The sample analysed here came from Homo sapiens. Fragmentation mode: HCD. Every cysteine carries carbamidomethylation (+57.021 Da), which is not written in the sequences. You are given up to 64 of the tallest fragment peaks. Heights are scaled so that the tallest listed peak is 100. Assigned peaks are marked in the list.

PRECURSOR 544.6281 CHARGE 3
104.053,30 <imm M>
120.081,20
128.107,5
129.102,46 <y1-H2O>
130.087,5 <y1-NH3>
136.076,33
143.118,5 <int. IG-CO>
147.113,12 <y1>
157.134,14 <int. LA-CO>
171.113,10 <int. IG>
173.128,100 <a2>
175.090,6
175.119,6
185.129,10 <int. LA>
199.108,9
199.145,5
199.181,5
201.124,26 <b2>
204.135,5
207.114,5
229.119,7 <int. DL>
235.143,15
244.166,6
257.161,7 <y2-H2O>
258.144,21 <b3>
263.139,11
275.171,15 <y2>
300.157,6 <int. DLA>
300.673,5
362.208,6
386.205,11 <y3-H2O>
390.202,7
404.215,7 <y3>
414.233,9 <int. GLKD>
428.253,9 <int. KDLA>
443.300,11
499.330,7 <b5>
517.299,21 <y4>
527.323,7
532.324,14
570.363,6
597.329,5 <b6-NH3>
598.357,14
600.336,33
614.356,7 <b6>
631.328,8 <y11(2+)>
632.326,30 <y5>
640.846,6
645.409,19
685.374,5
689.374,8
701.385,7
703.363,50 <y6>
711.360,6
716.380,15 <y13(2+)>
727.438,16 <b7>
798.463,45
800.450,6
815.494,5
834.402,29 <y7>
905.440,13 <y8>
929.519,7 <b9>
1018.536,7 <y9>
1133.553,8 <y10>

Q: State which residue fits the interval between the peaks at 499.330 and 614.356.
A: The residue mass of aspartate (D) is 115.027, which matches the gap of 115.026.

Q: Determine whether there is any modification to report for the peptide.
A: No.

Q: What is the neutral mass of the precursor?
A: 1630.862 Da [(m/z − 1.00728) × 3].

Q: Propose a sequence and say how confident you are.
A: SIGLKDLAMADLEQK
Certainty: 0.99

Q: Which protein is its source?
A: TNF receptor-associated factor 2 (TRAF2, Q12933), residues 327 to 341.

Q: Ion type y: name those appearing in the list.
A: y1, y2, y3, y4, y5, y6, y7, y8, y9, y10, y11 and y13.